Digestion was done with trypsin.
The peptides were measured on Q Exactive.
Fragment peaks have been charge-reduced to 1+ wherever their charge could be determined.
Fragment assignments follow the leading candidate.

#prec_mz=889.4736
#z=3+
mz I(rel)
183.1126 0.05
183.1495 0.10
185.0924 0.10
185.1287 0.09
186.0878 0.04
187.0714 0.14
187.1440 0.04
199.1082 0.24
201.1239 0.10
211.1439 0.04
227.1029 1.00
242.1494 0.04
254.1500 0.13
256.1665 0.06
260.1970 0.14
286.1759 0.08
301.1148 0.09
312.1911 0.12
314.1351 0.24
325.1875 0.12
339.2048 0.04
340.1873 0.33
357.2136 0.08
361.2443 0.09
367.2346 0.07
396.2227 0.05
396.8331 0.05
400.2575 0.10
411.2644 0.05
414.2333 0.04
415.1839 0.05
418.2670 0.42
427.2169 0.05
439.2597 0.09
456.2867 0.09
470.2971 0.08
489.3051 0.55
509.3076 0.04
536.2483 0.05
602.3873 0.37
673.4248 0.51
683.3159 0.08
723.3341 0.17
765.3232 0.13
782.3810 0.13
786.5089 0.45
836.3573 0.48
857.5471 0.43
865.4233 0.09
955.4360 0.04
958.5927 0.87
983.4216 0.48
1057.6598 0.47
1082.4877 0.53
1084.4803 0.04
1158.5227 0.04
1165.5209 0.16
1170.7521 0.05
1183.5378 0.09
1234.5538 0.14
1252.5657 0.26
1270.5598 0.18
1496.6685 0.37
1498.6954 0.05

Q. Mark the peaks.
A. 260.1970 y2, 361.2443 y3, 418.2670 y4, 489.3051 y5, 602.3873 y6, 673.4248 y7, 786.5089 y8, 857.5471 y9, 958.5927 y10, 1057.6598 y11, 1170.7521 y12, 187.0714 b2, 301.1148 b3, 765.3232 b7, 836.3573 b8, 983.4216 b9, 1082.4877 b10, 1183.5378 b11, 1270.5598 b12, 1496.6685 b14, 400.2575 y4-H2O, 201.1239 y4-NH3++, 1165.5209 b11-H2O, 1252.5657 b12-H2O, 185.0924 int SP, 185.1287 int AL, 186.0878 int AN, 199.1082 int PE-CO, 227.1029 int PE, 242.1494 int IAG, 256.1665 int ALA, 286.1759 int TAL, 314.1351 int SPE, 340.1873 int PEI, 357.2136 int TALA, 415.1839 int TSPE, 427.2169 int SPEI, 536.2483 int PETHA, 683.3159 int PETHAF

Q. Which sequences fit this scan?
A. DANPETHAFVTSPEIVTALAIAGTLK - 99%

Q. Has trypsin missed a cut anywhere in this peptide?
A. No.

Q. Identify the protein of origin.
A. Aconitate hydratase, mitochondrial (Aco2, Q99KI0), residues 481 to 506.

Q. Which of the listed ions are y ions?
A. y2, y3, y4, y5, y6, y7, y8, y9, y10, y11 and y12.

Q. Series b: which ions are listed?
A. b2, b3, b7, b8, b9, b10, b11, b12 and b14.